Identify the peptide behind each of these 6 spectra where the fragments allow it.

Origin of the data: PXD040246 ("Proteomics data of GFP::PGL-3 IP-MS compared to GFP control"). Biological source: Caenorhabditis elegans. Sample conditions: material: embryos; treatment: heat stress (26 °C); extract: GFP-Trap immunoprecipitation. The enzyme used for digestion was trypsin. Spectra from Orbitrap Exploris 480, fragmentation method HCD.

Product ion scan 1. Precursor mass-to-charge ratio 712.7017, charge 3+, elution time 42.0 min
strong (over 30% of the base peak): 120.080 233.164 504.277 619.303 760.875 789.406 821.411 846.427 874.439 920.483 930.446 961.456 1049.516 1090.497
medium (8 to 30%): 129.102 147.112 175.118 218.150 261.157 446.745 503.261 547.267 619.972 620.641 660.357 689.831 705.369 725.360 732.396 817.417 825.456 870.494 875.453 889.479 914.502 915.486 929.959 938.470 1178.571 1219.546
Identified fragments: y1 +K 147.112, y2 +A 218.150, y5 +AEE 547.267, y6 +I 660.357, y8 +PI 870.494, y12^2 689.831, y13^2 +A 725.360, y14^2 +A 760.875, y15^2 +L 817.417, y16^2 +N 874.439, y17^2 +Q 938.470, b2 +FL 261.157, b4 +QN 503.261, y1-H2O 129.102, y16-H3PO4^2 825.456, y17-H3PO4^2 889.479, y17-NH3^2 929.959, a2 233.164, Imm-F 120.080
Sequences that fit:
  FLQNLAAANRS[Phospho]PIIAEEAK (95%)

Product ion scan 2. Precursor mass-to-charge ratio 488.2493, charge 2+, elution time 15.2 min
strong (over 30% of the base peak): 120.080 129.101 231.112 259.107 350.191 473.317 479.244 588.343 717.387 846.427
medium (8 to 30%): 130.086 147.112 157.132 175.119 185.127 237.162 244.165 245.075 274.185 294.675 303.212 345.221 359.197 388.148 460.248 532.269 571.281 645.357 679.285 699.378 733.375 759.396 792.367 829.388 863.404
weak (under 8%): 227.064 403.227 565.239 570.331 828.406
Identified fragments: none made
Sequences that fit: unassigned

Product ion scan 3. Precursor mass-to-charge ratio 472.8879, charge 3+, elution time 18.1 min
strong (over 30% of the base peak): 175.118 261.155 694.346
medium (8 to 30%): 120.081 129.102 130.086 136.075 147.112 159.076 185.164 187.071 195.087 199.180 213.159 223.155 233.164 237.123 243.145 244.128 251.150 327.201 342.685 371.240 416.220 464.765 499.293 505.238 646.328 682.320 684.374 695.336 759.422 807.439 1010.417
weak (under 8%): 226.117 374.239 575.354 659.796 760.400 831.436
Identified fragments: y1 +R 175.118, y4 +NSE 505.238, y8 1010.417, b2 +VL 213.159, a2 185.164, Imm-F 120.081
Sequences that fit:
  VLGHFN[Deamidated]NENSER (35%)
  VLGHFNN[Deamidated]ENSER (25%)

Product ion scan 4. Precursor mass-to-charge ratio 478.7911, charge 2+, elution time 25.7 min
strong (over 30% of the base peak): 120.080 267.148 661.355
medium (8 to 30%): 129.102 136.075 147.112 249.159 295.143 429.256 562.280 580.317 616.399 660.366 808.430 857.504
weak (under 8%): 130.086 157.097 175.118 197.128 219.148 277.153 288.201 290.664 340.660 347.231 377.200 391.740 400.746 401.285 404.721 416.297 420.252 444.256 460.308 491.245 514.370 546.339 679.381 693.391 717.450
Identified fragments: y1 +K 147.112, y3 +TV 347.231, y4 +I 460.308, y6 +GV 616.399, y7 +T 717.450, y8^2 +T[Dehydrated] 400.746, y9 +G 857.504, y9^2 429.256, b2 +VG 157.097, y1-NH3 130.086, y8-H2O^2 391.740, y9-H2O^2 420.252, b8-H2O 693.391, a2 129.102
Sequences that fit:
  VGT[Dehydrated]TGVITVK (85%)

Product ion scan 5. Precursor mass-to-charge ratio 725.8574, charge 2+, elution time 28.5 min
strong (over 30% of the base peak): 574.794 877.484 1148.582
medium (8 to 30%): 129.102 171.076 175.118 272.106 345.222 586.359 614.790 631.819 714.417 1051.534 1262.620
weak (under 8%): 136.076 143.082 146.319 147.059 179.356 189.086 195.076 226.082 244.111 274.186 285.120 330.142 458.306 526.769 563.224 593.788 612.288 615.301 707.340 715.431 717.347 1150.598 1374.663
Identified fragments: y1 +R 175.118, y2 +V 274.186, y3 +A 345.222, y4 +L 458.306, y5 +Q 586.359, y6 +Q 714.417, y7 +Y 877.484, y8 +C[Propionamide] 1051.534, y9 +P 1148.582, y9^2 574.794, y10 +N 1262.620, y10^2 631.819, b2 +ST 189.086, b2-H2O 171.076, b3-H2O 285.120, parent-NH3^2 717.347, internal-PC[Propionamide]-CO 244.111, internal-PC[Propionamide] 272.106, internal-PC[Propionamide]YQ 563.224, Imm-Y 136.076
Sequences that fit:
  STNPC[Propionamide]YQQLAVR (90%)

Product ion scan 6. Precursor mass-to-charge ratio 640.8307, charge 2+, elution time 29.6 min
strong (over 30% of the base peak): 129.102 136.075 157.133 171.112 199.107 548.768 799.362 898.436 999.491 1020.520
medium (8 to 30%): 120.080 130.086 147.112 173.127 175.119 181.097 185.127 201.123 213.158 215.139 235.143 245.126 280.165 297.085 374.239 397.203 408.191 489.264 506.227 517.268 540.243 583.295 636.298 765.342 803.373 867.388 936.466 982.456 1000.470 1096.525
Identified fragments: y1 +K 147.112, y3 +NL 374.239, y4 +N[Deamidated] 489.264, y5 +M[Oxidation] 636.298, y6 +Y 799.362, y7 +V 898.436, y9 +PT 1096.525, y9^2 548.768, b2 +LA 185.127, y1-H2O 129.102, y1-NH3 130.086, y8-NH3 982.456, a2 157.133, internal-PT-CO 171.112, internal-TV-CO 173.127, internal-PT-H2O 181.097, internal-PT 199.107, internal-TV 201.123, Imm-Y 136.075
Sequences that fit:
  LAPTVYM[Oxidation]N[Deamidated]NLK (95%)